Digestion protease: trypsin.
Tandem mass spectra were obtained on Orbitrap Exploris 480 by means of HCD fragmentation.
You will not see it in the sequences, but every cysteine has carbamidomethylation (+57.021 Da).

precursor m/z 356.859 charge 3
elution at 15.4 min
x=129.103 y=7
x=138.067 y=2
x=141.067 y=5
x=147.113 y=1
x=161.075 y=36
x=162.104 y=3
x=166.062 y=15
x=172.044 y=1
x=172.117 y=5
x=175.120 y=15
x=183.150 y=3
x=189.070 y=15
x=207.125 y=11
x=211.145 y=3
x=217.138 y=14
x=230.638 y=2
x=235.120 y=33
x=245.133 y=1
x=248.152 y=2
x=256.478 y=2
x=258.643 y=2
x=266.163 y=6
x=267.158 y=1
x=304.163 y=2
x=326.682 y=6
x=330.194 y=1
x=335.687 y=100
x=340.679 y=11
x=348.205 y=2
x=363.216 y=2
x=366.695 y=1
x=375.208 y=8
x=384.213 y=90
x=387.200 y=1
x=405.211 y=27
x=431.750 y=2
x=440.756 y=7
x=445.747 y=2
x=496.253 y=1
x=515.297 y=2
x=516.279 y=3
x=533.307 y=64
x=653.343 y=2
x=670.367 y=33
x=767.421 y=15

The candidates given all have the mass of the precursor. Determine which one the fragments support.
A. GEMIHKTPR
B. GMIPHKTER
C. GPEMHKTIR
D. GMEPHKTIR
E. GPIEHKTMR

Best fit: B
How many b and y ions does each candidate match? 1 for A, 11 for B, 1 for C, 3 for D and 1 for E.

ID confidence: confident, 99%
Fragment assignments: 161.075 a2; 175.120 y1; 183.150 internal-IP-CO; 189.070 b2; 207.125 internal-PH-CO; 211.145 internal-IP; 217.138 internal-MI-CO; 235.120 internal-PH; 245.133 internal-MI; 256.478 y6+++; 258.643 y4-NH3++; 266.163 internal-HK; 267.158 y4++; 304.163 y2; 326.682 y5-H2O++; 335.687 y5++; 348.205 internal-IPH; 363.216 internal-PHK; 375.208 y6-H2O++; 384.213 y6++; 387.200 y3-H2O; 405.211 y3; 431.750 y7-H2O++; 440.756 y7++; 496.253 internal-HKTE; 515.297 y4-H2O; 516.279 y4-NH3; 533.307 y4; 653.343 y5-NH3; 670.367 y5; 767.421 y6